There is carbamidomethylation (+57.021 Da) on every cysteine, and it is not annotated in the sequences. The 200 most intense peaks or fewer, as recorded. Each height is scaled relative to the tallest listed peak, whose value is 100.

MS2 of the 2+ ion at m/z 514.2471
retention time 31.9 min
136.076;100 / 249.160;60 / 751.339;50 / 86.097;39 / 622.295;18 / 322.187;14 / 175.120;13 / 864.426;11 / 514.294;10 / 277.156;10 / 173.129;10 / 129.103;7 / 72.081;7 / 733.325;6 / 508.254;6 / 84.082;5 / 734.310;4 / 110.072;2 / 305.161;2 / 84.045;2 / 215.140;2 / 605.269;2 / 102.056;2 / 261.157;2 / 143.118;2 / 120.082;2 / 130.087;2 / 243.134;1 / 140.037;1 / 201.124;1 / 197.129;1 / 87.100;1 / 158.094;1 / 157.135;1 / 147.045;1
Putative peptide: YLENGEFR
Estimated confidence: 0.99
Modified residues: none | Chemical formula: C46H66N12O15 | Cleavages seen: 6 of 7 | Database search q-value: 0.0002
Annotation: y1 (175.120), y2 (322.187), y4 (508.254), y5 (622.295), y6 (751.339), y7 (864.426), b2 (277.156), y1-NH3 (158.094), y2-NH3 (305.161), y5-NH3 (605.269), y6-H2O (733.325), y6-NH3 (734.310), a2 (249.160), internal LE-CO (215.140), internal LE (243.134), immonium E-H2O (84.045), immonium L/I (86.097), immonium E (102.056), immonium F (120.082), immonium Y (136.076), immonium L/I+i (87.100)

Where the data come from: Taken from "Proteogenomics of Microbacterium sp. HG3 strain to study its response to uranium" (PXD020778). The sample comes from Microbacterium sp. Sample conditions: strain: HG3. Proteolysis: trypsin. These spectra were measured on Q Exactive HF.